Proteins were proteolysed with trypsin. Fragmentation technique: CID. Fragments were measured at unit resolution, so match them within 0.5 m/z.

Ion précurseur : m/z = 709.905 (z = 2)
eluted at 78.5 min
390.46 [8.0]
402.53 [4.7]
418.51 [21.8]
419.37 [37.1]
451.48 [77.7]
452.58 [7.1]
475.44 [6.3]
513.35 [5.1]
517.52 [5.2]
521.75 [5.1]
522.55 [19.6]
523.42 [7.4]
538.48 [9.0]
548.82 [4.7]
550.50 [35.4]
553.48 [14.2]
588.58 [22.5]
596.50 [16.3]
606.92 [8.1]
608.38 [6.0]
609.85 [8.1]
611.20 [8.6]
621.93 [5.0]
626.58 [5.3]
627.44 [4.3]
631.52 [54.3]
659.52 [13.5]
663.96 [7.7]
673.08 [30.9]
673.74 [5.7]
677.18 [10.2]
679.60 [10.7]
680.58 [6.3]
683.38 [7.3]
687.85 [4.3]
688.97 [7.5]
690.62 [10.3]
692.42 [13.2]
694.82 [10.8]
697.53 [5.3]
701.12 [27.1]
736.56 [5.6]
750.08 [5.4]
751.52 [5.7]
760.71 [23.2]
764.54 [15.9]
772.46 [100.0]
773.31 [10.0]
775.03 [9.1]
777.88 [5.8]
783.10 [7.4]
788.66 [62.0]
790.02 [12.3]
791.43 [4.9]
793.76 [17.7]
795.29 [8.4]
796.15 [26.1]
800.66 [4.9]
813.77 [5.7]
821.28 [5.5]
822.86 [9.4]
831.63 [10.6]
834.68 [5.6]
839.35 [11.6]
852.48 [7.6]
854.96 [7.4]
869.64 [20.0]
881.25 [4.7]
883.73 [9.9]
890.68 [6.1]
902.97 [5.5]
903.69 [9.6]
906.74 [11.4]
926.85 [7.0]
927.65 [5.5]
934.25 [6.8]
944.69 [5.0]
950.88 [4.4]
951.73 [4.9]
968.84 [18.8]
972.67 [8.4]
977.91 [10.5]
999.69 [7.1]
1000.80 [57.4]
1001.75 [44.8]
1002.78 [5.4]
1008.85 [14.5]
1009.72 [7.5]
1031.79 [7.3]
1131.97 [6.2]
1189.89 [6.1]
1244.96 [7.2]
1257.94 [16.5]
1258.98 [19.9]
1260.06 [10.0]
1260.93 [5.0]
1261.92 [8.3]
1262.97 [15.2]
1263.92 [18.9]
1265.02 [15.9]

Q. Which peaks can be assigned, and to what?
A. y3 419.37, y5 631.52, y7 831.63, y8 944.69, b1 418.51, b2 475.44, b3 588.58, b4 659.52, b5 788.66, b7 1000.80, b9 1244.96, y4-NH3 517.52, a1 390.46, a5 or y6 760.71, parent-H2O^2 701.12

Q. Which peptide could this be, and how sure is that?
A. {"[TMTpro]-LGLAEPDMLR": "very strong"}